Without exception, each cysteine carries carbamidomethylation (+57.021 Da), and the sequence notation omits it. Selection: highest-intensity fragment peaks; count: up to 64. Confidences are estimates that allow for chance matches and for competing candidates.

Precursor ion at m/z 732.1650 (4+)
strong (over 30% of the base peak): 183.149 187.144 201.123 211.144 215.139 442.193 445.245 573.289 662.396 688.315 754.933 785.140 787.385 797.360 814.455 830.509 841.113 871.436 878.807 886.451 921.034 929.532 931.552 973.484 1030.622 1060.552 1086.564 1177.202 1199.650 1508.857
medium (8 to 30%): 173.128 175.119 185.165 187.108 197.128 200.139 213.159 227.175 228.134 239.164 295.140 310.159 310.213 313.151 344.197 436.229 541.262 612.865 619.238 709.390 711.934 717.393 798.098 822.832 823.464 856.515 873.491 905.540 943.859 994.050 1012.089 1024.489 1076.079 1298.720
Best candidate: PSQEVSVNKVIVHPLVLLSVVDHFNR (0.99)
Chemical formula: C133H217N37O37
Error: +2.5 ppm
Intensity explained: 39%
Organism: Drosophila melanogaster
Neutral mass: 2924.631 Da
Fragment annotation:
y_1 175.119
b_3-H2O 295.140
internal-PLV 310.213
b_3 313.151
y_3 436.229
b_4 442.193
b_5 541.262
y_4 573.289
y_5 688.315
b_13 2+ 709.390
y_13 2+ 754.933
y_6 787.385
b_15 2+ 814.455
y_14 2+ 823.464
y_7 886.451
y_16 2+ 929.532
y_8 973.484
b_19-NH3 2+ 1012.089
y_9 1086.564
y_10 1199.650
y_11 1298.720
y_13 1508.857

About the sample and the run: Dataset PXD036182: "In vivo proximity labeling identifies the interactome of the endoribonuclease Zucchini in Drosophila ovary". The sample was obtained from Drosophila melanogaster. The protease here was trypsin. Instrument: Orbitrap Eclipse; fragmentation: HCD.